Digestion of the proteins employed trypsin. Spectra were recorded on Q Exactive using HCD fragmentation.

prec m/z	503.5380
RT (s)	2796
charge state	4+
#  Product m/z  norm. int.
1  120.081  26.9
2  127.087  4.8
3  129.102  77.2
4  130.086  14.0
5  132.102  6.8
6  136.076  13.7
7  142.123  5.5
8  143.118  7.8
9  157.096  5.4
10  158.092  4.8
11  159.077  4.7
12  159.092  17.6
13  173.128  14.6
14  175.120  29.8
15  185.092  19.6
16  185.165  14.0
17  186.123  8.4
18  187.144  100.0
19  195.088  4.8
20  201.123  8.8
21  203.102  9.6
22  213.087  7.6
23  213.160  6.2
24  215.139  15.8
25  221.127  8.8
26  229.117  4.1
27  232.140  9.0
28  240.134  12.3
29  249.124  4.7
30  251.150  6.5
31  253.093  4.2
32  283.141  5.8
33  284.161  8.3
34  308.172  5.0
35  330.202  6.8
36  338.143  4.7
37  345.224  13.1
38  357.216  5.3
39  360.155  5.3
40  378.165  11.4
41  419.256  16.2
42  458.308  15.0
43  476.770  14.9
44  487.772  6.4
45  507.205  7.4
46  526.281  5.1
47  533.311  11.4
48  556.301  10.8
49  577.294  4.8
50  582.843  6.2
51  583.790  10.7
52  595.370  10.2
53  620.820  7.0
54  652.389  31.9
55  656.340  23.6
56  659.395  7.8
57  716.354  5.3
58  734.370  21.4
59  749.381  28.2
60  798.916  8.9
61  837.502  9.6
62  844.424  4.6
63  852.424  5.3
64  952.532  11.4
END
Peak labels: y1 +R 175.120; y2 +G 232.140; y3 +L 345.224; y4 +L 458.308; y5 +H 595.370; y6 +G 652.389; y8 +GK 837.502; y8^2+ 419.256; y9 +D 952.532; y9^2+ 476.770; y10^2+ +I 533.311; y11^2+ +V 582.843; b3 +(ac)-STF 378.165; b4 +E 507.205; b6 +KV 734.370; y1-NH3 158.092; b2-H2O 213.087; b3-H2O 360.155; b6-H2O 716.354; a2 203.102; internal GHL 308.172; immonium F 120.081
Possible identities: {"(ac)-STFEKVIVIDGKGHLLGR": 0.99}
Mods: acetylation on the N-terminus | Calculated monoisotopic mass: 2010.1262 Da | Mass error: -1.6 ppm | Share of listed intensity explained: 34% | Backbone bonds with an ion: 13 of 17 | Residues the ladder does not order: S1-F3, K5-V6, G11-K12